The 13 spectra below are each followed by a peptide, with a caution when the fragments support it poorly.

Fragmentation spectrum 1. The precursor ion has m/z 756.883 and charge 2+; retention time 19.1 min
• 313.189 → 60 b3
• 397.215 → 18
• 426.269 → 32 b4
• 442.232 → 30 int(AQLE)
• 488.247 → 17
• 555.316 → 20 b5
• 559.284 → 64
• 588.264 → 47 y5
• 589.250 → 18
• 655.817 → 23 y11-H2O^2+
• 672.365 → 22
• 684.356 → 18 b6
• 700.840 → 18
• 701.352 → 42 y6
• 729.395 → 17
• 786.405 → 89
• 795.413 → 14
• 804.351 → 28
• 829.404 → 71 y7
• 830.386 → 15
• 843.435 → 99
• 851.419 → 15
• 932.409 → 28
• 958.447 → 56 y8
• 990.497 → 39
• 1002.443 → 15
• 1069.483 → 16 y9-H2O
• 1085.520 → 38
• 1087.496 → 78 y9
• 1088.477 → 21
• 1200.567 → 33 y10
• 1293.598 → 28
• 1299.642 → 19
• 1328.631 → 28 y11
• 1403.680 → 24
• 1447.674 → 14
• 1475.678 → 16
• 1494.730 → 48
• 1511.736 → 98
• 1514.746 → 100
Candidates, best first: {"IAQLEEQLDNET(-18.01)K": 0.40, "IAQLEEQLD(-18.01)NETK": 0.30, "IAQLEEQLDNE(-18.01)TK": 0.20}

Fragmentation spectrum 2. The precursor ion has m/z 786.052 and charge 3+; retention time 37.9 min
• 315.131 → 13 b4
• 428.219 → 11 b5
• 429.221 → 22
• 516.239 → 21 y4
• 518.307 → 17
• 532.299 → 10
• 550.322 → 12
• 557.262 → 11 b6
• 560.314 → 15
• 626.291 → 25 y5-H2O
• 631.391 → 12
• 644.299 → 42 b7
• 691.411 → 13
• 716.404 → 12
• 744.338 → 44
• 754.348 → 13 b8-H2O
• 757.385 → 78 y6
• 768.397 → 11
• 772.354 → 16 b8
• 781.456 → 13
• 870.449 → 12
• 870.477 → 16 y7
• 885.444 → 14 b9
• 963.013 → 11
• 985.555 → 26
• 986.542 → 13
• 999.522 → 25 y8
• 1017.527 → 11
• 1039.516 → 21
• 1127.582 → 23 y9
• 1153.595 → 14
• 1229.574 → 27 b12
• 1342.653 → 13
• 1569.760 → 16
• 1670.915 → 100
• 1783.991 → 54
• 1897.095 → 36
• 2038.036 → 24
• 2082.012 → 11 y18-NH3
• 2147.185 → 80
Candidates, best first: {"DAAGLESQLQDTQELLQEET(-18.01)R": 0.45, "DAAGLESQLQDTQELLQE(-18.01)ETR": 0.20, "DAAGLESQLQDTQELLQEE(-18.01)TR": 0.20}

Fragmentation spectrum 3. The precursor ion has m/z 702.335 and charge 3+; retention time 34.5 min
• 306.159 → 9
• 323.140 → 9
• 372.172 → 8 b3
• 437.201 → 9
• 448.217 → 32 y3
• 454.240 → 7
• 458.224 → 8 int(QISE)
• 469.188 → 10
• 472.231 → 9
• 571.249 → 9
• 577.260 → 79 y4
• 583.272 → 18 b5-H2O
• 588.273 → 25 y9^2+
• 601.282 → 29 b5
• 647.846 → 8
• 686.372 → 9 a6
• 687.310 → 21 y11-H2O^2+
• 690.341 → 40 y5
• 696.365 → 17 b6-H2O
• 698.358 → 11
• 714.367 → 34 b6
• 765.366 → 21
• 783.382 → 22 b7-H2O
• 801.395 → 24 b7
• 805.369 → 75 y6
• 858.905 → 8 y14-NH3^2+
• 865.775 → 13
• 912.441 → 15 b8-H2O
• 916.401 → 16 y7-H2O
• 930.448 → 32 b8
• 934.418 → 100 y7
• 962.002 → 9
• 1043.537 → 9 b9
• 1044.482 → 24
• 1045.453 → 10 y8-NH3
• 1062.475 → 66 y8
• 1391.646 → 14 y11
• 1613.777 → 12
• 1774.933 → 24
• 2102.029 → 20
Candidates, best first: {"ELETQISELQEDLESE(+57.02)R": 0.70, "other": 0.30}

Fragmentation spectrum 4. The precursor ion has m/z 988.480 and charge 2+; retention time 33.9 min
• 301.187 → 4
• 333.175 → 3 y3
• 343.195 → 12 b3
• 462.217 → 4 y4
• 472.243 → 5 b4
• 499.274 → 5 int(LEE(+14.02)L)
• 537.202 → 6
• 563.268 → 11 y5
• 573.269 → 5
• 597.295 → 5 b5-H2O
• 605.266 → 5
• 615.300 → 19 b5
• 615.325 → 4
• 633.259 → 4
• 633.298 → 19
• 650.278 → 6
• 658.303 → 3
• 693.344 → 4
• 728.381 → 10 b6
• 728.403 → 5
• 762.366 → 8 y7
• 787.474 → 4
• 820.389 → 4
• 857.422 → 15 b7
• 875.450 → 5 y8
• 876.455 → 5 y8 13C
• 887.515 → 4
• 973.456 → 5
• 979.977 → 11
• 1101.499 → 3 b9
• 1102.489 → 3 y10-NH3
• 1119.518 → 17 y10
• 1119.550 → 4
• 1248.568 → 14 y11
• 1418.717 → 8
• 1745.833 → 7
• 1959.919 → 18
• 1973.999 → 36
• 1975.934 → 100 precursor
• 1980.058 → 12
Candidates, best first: {"TQLEE(+14.02)LEDELQATEDAK": 0.85, "TQLE(+14.02)ELEDELQATEDAK": 0.05}
Mods: methylation on E5
Formula: C82H134N20O36
Share of listed intensity explained: 58%
Residues whose order the peaks leave open: T1-L3, D8-E9, Q11-A12, D15-K17

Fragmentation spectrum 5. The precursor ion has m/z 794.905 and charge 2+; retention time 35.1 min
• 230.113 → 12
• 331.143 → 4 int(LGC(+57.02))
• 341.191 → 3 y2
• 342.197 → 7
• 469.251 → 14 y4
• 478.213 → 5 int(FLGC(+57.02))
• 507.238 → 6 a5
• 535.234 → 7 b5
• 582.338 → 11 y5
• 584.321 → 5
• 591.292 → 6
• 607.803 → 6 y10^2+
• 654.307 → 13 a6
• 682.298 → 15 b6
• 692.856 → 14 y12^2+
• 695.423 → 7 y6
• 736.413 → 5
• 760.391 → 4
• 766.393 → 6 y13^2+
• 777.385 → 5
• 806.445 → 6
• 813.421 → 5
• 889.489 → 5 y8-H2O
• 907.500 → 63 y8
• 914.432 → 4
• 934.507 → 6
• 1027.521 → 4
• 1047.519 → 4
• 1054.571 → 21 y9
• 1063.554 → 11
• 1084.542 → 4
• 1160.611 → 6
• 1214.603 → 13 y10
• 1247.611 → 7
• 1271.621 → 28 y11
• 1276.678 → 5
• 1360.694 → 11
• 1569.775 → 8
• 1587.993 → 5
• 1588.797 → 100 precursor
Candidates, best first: {"GFLGC(+57.02)FPDIIGAH(+57.02)K": 0.70, "other": 0.30}

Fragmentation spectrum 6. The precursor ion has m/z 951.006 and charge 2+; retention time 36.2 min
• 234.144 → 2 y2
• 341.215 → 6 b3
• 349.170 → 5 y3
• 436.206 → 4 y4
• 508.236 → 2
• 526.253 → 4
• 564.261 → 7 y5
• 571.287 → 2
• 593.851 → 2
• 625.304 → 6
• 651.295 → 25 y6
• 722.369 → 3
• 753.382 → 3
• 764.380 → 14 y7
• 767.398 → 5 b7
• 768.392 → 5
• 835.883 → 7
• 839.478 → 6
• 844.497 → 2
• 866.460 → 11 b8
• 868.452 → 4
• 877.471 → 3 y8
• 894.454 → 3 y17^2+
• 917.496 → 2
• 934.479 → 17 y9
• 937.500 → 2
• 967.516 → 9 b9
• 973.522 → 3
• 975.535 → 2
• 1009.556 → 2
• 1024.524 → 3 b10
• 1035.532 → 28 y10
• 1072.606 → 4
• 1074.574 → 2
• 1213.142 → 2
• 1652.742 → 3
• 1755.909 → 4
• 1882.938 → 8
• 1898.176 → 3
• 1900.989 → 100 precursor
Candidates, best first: {"LQVELD(-18.01)SVTGLLSQSDSK": 0.35, "LQVELDS(-18.01)VTGLLSQSDSK": 0.30, "LQVE(-18.01)LDSVTGLLSQSDSK": 0.25}

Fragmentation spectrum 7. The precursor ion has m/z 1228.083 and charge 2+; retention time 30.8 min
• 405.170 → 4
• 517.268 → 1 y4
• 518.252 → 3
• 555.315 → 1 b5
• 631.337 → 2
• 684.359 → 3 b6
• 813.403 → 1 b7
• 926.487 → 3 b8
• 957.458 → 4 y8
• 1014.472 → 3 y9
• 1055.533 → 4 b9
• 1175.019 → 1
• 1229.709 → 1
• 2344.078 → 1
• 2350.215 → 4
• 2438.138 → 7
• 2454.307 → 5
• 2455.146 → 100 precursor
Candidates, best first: {"IAQLEEELEEEQGN(-17.03)TELINDR": 0.30, "other": 0.70}

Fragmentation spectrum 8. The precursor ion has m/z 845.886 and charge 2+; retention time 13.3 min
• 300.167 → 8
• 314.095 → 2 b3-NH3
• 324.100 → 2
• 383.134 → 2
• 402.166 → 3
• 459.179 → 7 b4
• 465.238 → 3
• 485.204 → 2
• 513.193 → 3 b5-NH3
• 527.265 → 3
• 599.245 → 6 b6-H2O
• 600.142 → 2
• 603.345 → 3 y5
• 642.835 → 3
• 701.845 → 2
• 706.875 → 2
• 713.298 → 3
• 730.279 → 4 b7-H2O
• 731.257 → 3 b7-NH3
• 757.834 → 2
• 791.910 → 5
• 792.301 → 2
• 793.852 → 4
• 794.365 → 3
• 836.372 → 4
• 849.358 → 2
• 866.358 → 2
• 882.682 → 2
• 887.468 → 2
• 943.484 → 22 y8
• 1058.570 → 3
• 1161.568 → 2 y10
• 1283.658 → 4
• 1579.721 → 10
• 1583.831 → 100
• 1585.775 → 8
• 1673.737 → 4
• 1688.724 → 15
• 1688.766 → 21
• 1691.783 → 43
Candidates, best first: {"NTDQASMPENTVAQK(+57.02)": 0.20, "NTDQASMPE(+57.02)NTVAQK": 0.05, "other": 0.75}

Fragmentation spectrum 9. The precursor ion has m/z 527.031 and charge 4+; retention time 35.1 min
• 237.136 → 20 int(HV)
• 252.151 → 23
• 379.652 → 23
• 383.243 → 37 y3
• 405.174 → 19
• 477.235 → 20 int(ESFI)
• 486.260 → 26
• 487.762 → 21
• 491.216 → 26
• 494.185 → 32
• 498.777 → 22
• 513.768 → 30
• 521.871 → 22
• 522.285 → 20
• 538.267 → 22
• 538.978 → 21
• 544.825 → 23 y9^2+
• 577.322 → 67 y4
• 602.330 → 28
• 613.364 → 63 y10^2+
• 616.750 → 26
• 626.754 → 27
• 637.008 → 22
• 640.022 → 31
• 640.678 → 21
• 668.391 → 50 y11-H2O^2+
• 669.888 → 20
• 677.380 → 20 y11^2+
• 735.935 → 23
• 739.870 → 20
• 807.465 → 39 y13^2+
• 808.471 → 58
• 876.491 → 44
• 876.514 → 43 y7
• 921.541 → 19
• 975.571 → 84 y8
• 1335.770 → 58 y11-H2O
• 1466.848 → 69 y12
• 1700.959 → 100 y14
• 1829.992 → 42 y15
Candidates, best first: {"STSESFIQHIVSLVH(+57.02)HVK": 0.80, "STSESFIQHIVSLVHH(+57.02)VK": 0.10}

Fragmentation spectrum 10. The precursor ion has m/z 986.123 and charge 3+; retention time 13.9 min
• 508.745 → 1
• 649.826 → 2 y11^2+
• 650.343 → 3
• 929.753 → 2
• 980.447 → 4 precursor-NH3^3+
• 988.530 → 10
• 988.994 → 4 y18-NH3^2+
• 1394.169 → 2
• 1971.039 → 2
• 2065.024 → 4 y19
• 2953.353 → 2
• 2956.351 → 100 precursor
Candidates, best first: {"VASASGGSC(+57.02)DAPAPAPFN(+0.98)HRPGSHLDSHR": 0.40, "VASASGGSC(+57.02)DAPAPAPFNHRPGSHLDSHR as its M+1 isotope": 0.10, "other": 0.50}

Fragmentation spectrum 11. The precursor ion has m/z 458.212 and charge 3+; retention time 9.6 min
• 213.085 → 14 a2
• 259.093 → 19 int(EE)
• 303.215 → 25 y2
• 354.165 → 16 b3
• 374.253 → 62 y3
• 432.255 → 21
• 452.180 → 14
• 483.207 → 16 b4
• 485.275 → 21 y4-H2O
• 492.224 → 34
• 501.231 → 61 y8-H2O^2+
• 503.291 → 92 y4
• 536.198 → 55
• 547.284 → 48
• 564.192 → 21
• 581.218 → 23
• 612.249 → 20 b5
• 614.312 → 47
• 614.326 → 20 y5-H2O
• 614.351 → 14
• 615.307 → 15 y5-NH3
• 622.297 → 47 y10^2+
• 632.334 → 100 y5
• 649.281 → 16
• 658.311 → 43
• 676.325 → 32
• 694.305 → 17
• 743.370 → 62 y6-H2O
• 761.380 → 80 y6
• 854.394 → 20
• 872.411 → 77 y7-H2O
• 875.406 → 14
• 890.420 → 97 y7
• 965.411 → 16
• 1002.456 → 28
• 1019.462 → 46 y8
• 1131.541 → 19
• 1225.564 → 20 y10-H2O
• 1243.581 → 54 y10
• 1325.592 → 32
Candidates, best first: {"EQ(-17.03)LEEEEEAKR": 0.75, "other": 0.25}

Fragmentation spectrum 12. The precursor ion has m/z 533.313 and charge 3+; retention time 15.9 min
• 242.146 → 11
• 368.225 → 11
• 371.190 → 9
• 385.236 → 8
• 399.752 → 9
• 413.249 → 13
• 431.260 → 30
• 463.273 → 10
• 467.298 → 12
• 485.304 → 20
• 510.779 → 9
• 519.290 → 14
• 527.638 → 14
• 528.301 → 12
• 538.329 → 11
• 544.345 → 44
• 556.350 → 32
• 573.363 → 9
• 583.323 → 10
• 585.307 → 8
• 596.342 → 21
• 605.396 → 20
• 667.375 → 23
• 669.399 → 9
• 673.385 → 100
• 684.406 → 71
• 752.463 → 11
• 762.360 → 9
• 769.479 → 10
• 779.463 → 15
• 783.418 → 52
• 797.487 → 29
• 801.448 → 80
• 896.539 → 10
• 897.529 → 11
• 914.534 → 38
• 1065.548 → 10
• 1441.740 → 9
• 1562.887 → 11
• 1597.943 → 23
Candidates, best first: none found

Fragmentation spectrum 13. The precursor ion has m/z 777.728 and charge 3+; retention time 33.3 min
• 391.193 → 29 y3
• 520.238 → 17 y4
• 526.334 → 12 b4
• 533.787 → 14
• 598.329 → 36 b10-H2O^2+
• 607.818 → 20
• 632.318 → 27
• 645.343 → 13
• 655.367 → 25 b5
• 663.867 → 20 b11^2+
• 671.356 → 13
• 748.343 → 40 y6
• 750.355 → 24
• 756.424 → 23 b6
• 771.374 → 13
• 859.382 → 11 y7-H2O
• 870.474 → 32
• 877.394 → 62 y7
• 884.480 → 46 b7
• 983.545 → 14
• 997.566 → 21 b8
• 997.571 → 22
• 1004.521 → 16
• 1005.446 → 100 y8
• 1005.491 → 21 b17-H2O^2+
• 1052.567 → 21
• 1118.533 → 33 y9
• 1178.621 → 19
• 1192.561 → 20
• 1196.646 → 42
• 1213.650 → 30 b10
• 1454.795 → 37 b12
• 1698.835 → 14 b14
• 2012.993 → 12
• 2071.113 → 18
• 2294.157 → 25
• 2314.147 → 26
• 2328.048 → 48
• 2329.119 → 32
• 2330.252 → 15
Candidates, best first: {"IR(+14.02)ELETQISELQEDLESER": 0.45, "IRE(+14.02)LETQISELQEDLESER": 0.40, "other": 0.15}

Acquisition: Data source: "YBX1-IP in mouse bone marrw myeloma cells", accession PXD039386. The sample derives from Mus musculus. Proteins interacting with YBX1 were immunoprecipitated from total lysate of mouse bone marrow myeloma cells using a YBX1 antibody and identified by mass spectrometry. Sample details: material: bone marrow myeloma cells; treatment: immunoprecipitation with anti-YBX1 antibody; extract: YBX1 immunoprecipitate, in-gel trypsin digest. The proteins had been digested by trypsin. Instrument: Q Exactive HF, CID.